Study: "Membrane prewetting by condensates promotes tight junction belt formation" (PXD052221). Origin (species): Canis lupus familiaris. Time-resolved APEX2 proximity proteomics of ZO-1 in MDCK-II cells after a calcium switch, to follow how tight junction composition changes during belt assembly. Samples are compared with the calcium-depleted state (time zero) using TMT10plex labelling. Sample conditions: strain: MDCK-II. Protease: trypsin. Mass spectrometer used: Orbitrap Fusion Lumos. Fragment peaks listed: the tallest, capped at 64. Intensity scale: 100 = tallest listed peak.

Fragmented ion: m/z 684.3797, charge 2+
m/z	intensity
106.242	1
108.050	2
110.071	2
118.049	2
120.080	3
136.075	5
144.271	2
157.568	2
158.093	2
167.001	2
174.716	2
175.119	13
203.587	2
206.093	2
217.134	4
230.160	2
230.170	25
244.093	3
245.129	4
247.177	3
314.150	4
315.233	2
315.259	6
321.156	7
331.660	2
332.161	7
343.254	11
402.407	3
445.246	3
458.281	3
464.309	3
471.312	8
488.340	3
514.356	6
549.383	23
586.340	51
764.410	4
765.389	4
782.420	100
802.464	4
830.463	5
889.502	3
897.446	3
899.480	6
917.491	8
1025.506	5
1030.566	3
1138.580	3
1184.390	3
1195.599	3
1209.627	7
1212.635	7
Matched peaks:
y1: 175.119
y6: 782.420
y7: 897.446
y8: 1025.506
b1: 343.254
b2: 471.312
b3: 586.340
b5: 830.463
b6: 917.491
y1-NH3: 158.093
y2-NH3: 321.156
y6-H2O: 764.410
y6-NH3: 765.389
b6-H2O: 899.480
a1: 315.259
a5: 802.464
a6: 889.502
int. PF-CO: 217.134
int. QD: 244.093
int. PF: 245.129
int. PFS-H2O: 314.150
int. PFS: 332.161
int. PFSL: 445.246
immonium F: 120.080
immonium Y: 136.075
intact tag: 230.170
Assignment: [+229.1629]-LQDPFSLYR (0.99)
Modified residues: a TMT 6/10/11-plex tag on the N-terminus | Calculated mass: 1366.7448 Da | Mass error: +0.0 ppm | Intensity explained: 76% | Measured neutral mass: 1366.745 Da | Stretches of unproven order: P4-F5, L7-Y8